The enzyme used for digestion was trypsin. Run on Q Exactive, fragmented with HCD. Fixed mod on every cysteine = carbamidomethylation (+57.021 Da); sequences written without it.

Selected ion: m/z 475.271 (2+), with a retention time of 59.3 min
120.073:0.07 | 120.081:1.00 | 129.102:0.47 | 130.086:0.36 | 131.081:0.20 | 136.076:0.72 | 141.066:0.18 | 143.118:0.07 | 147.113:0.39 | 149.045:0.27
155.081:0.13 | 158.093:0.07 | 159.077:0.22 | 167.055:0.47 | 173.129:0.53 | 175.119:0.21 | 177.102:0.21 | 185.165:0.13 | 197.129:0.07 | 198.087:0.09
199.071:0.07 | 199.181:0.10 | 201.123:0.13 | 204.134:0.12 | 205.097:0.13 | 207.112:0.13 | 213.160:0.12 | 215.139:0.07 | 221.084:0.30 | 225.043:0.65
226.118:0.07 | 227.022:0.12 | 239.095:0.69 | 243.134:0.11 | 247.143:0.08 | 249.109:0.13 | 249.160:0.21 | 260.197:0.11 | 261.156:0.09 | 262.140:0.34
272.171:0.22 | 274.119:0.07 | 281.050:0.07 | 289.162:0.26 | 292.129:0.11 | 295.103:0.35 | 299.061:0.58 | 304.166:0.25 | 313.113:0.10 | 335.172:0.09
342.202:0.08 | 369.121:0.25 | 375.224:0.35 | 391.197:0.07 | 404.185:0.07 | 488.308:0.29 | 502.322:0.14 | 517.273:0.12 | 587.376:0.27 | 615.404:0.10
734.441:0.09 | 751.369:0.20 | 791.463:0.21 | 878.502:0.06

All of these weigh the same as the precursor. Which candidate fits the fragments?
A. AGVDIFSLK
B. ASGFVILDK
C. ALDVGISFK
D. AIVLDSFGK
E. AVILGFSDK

Candidate B: ASGFVILDK. Number of matched b and y ions: 3 for A, 9 for B, 2 for C, 3 for D and 3 for E.

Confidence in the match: 0.99
Fragment annotation: 147.11 [y1], 262.14 [y2], 375.22 [y3], 488.31 [y4], 587.38 [y5], 734.44 [y6], 791.46 [y7], 878.50 [y8], 159.08 [b2], 129.10 [y1-H2O], 130.09 [y1-NH3], 141.07 [b2-H2O], 198.09 [b3-H2O], 131.08 [a2], 274.12 [int SGF-H2O], 292.13 [int SGF], 304.17 [int GFV], 342.20 [int ILD], 391.20 [int SGFV], 120.08 [immonium F]